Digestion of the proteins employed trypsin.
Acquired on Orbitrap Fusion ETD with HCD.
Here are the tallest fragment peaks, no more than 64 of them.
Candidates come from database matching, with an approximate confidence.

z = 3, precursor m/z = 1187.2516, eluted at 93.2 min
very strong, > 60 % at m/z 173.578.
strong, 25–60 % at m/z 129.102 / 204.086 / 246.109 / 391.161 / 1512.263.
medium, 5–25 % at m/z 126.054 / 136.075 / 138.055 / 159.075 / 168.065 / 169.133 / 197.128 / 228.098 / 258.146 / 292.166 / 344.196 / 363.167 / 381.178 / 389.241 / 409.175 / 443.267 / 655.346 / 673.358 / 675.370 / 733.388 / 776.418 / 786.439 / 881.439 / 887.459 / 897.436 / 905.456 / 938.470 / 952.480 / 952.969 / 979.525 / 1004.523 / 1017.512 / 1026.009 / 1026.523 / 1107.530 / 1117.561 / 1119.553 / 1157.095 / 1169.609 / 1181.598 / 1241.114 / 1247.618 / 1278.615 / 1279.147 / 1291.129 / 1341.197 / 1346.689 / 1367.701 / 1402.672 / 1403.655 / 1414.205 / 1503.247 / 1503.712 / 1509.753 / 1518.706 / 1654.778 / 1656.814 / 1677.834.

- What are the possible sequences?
  SASYKPVFVTEITDDLHFYVQDVETGTQLEK
Confidence in the match: 99%
Other possibilities: none in contention

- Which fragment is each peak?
  1512.263  y(26)++
129.102  y(1)-H2O
391.161  b(4)-H2O
246.109  b(3)
292.166  YK internal
136.075  Imm-Y
1247.618  y(11)
776.418  y(7)
1509.753  y(13)
1004.523  y(9)
1119.553  y(10)
228.098  b(3)-H2O
1656.814  y(14)
344.196  PVF internal
905.456  y(8)
1346.689  y(12)
897.436  y(15)++
381.178  a(4)
675.370  y(6)
1017.512  b(18)-NH3++
159.075  b(2)
952.480  b(17)++
1026.009  b(18)++
197.128  PV internal
979.525  b(9)
389.241  y(3)
1107.530  b(19)++
169.133  PV-CO internal
733.388  b(7)
1157.095  b(20)++
1291.129  y(22)++
1414.205  y(24)++
1278.615  b(22)++
409.175  b(4)
887.459  y(8)-H2O
1503.247  y(26)-H2O++
443.267  PVFV internal
673.358  PVFVTE internal
258.146  y(2)-H2O
1181.598  parent-NH3+++
1503.712  y(26)-NH3++

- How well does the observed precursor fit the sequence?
  Compared with the calculated m/z (1187.2541), the error amounts to -2.1 ppm.

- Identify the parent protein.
  Staphylococcal nuclease domain-containing protein 1 (Snd1, Q78PY7), residues 679 to 709.